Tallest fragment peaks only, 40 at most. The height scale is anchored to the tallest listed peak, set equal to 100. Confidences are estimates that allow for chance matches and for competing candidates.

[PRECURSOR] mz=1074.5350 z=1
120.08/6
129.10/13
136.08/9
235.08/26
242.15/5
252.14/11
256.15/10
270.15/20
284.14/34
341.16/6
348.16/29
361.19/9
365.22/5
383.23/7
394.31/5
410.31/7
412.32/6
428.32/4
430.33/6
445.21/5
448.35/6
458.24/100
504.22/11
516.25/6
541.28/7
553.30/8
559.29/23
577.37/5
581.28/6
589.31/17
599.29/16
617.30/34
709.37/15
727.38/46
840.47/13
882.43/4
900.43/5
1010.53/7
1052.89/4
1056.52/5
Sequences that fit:
1. SM(ox)LPATPWGV: very high, 99%
Mass error: +5.7 ppm; Bond coverage: 7 of 9; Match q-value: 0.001; Taxon: Homo sapiens
Peak annotations: 235.08 b2 | 252.14 int PAT-H2O | 256.15 int PW-CO | 270.15 int PAT | 284.14 int PW | 341.16 int PWG | 348.16 b3 | 361.19 y3 | 383.23 int LPAT | 445.21 b4 | 458.24 y4 | 516.25 b5 | 541.28 y5-H2O | 553.30 b6-CH4SO | 559.29 y5 | 589.31 a6 | 599.29 b6-H2O | 617.30 b6 | 709.37 y7-H2O | 727.38 y7 | 840.47 y8 | 882.43 b8-H2O | 900.43 b8 | 1056.52 precursor-H2O

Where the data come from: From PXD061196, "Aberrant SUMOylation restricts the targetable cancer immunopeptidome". Species sampled: Homo sapiens. Conditions of this sample: strain: Karpas-1106P; material: cells (cell line); health: primary mediastinal large B-cell lymphoma; extract: HLA class-I bound peptides (W6/32 immunopurification). Enzyme field: none; sample not digested. Fragment spectra were generated by HCD and measured on Q Exactive.